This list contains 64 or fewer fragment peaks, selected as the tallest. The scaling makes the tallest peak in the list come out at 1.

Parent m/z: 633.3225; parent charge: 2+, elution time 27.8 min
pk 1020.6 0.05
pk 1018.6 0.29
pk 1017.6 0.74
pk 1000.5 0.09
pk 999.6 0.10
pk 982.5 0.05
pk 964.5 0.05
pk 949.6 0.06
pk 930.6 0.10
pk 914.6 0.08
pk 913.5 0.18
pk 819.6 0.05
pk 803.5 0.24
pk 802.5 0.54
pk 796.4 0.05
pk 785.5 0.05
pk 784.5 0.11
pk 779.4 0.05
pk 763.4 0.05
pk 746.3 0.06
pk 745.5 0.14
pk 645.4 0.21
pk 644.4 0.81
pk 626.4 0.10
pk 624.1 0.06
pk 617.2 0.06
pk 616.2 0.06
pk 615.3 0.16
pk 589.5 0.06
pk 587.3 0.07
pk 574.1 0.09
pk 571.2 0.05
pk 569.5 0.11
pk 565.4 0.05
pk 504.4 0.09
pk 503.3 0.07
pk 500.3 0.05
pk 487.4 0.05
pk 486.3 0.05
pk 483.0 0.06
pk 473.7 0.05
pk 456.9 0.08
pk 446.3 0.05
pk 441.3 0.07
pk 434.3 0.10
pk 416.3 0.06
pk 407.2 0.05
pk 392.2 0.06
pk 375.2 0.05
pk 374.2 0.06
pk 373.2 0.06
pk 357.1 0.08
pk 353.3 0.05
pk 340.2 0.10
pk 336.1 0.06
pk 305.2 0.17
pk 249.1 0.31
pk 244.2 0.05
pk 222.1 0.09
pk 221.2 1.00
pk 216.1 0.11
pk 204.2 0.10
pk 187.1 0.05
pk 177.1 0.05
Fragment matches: 204.2 [y2 +GK], 305.2 [y3 +T], 434.3 [y4 +E], 644.4 [y6 +PL], 745.5 [y7 +T], 802.5 [y8 +G], 930.6 [y9 +Q], 1017.6 [y10 +S], 249.1 [b2 +TF], 336.1 [b3 +S], 187.1 [y2-NH3], 416.3 [y4-H2O], 626.4 [y6-H2O], 784.5 [y8-H2O], 913.5 [y9-NH3], 999.6 [y10-H2O], 574.1 [y11-H2O^2], 446.3 [b4-H2O], 503.3 [b5-H2O], 504.4 [b5-NH3], 221.2 [a2], 645.4 [y6 M+1], 746.3 [y7 M+1], 803.5 [y8 M+1], 914.6 [y9-NH3 M+1], 1018.6 [y10 M+1]
Likeliest peptide: TFSQGTPLETGK, 99%
Modifications: none; Precursor error: +0.4 ppm; Order not shown by the fragments: T1-F2, P7-L8, G11-K12

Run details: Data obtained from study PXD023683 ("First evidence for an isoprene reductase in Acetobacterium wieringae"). Conditions of this sample: organism: enrichment culture (Acetobacterium wieringae and Comamonas sp.); material: cells; medium: H2/bicarbonate minimal medium; treatment: no isoprene; time: 10 days. Proteins were subjected to digestion with trypsin. Fragment spectra were generated by HCD and measured on Orbitrap Fusion Lumos. Low-resolution MS/MS; allow 0.5 m/z on fragment masses.